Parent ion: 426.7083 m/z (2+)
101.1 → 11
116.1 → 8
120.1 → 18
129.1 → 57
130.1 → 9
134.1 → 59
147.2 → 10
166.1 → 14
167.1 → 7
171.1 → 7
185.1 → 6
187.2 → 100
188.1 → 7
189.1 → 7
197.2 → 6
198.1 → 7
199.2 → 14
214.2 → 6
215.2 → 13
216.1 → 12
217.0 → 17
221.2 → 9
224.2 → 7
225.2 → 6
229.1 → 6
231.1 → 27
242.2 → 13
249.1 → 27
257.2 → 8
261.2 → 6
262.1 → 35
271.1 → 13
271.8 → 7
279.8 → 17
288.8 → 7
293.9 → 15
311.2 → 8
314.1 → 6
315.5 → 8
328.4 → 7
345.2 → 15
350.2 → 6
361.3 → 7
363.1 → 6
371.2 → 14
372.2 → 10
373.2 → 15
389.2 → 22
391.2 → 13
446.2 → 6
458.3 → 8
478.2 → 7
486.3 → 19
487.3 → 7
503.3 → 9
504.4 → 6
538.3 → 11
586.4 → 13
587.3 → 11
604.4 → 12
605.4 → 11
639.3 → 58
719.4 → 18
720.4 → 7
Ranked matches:
- KLFNTDD | 0.99
Share of listed intensity explained: 34%
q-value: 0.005
Organism: Ruminiclostridium cellulolyticum
Peptide ends: one end was not made by the enzyme
Ion assignments: y1 (134.1), y2 (249.1), y3 (350.2), b2 (242.2), b3 (389.2), b4 (503.3), b5 (604.4), b6 (719.4), y1-H2O (116.1), y2-H2O (231.1), y4-H2O (446.2), b2-H2O (224.2), b3-H2O (371.2), b4-NH3 (486.3), b5-H2O (586.4), a1 (101.1), a2 (214.2), a3 (361.3), F immonium (120.1), b4-NH3 13C (487.3), b6 13C (720.4)

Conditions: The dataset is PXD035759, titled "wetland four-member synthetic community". Sample conditions: organism: Ruminiclostridium cellulolyticum + Desulfovibrio vulgaris + Methanospirillum hungatei + Methanosaeta concilii; strain: H10 + Hildenborough + JF-1 + GP6; material: cells (quad-culture cell pellet); medium: modified VM medium with 10 g/L cellulose. Digest: trypsin. Spectra were acquired by HCD fragmentation; the instrument was LTQ Orbitrap Elite. Fragments were measured at unit resolution, so match them within 0.5 m/z.